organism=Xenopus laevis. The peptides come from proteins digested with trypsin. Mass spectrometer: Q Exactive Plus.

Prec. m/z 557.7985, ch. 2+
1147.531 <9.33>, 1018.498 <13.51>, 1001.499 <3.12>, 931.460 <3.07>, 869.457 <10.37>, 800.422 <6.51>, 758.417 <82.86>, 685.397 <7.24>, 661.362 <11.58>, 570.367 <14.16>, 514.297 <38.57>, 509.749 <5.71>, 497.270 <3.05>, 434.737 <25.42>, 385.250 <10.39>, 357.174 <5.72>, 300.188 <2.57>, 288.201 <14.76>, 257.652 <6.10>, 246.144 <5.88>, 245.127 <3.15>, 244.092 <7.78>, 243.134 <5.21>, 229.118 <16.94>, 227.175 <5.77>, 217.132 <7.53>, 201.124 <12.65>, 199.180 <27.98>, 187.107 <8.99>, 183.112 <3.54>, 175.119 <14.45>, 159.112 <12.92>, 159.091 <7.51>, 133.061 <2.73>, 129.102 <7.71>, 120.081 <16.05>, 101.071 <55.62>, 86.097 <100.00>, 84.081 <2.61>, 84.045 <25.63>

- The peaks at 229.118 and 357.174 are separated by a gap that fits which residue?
  Peak-to-peak difference 128.056; matches glutamine (Q), residue mass 128.059.

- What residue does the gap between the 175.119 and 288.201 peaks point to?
  Here the gap is 113.082, a match for leucine or isoleucine (L/I) with its residue mass of 113.084.

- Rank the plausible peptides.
  LDQPFPELR
Reliability: confident

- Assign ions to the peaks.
  175.119,y(1)
288.201,y(2)
514.297,y(4)
257.652,y(4)^2
661.362,y(5)
758.417,y(6)
1001.499,y(8)
229.118,b(2)
357.174,b(3)
497.270,y(4)-NH3
869.457,y(7)-NH3
434.737,y(7)-H2O^2
201.124,a(2)
217.132,PF-CO internal
243.134,EL internal
244.092,DQ internal
245.127,PF internal
84.045,Imm-E-H2O
86.097,Imm-L/I
101.071,Imm-Q
120.081,Imm-F

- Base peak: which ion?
  m/z 86.097 represents Imm-L/I, namely the immonium ion of leucine or isoleucine.